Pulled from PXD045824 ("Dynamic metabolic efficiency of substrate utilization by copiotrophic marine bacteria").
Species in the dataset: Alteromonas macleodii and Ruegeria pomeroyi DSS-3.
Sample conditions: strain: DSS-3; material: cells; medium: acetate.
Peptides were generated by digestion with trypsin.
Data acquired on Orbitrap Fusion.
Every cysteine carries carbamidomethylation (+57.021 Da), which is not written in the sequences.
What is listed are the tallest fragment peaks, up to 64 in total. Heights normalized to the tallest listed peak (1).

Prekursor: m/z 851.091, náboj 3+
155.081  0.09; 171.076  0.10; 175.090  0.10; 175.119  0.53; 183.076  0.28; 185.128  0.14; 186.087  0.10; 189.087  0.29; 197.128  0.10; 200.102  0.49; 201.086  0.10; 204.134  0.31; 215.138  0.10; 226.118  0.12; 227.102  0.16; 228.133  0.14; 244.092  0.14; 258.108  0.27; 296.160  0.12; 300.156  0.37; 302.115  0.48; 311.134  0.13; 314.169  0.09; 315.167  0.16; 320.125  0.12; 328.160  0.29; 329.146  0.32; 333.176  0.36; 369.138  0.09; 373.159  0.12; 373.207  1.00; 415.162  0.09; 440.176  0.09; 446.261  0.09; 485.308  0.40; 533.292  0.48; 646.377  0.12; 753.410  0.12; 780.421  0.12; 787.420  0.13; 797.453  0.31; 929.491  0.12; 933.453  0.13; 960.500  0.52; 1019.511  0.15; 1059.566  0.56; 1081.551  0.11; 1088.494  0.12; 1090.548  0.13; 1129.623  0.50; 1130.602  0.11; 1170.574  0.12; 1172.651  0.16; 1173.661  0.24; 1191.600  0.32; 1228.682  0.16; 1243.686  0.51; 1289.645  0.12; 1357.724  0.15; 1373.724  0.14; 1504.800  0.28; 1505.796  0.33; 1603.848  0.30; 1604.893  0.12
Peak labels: 171.076 -> b(2)-H2O; 189.087 -> b(2); 228.133 -> int. GAV; 302.115 -> b(3)-H2O; 320.125 -> b(3); 373.159 -> b(4)-H2O; 485.308 -> y(4); 797.453 -> y(7)-NH3; 929.491 -> y(8); 1129.623 -> y(10); 1228.682 -> y(11); 1357.724 -> y(12); 1504.800 -> y(13); 1505.796 -> y(13) 13C; 1603.848 -> y(14)
Shortlist:
- STMASENGAVVFEVSIDSNKPQIK	0.90
Modified residues: none | Formula: C109H179N29O39S | Matched intensity: 26% | Backbone bonds with an ion: 9 of 23 | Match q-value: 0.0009 | Protein match: Large ribosomal subunit protein uL23 (rplW, Q5LLU8) | Protein positions: 20-43 | Taxon: Ruegeria pomeroyi
Likely co-fragmented peptide: AQQEALVNEALSIEGK, 2+, precursor 850.45. Ions: 200.102 -> b(2); 204.134 -> y(2); 328.160 -> b(3); 333.176 -> y(3); 446.261 -> y(4); 533.292 -> y(5); 646.377 -> y(6); 960.500 -> y(9); 1059.566 -> y(10); 1172.651 -> y(11); 1243.686 -> y(12)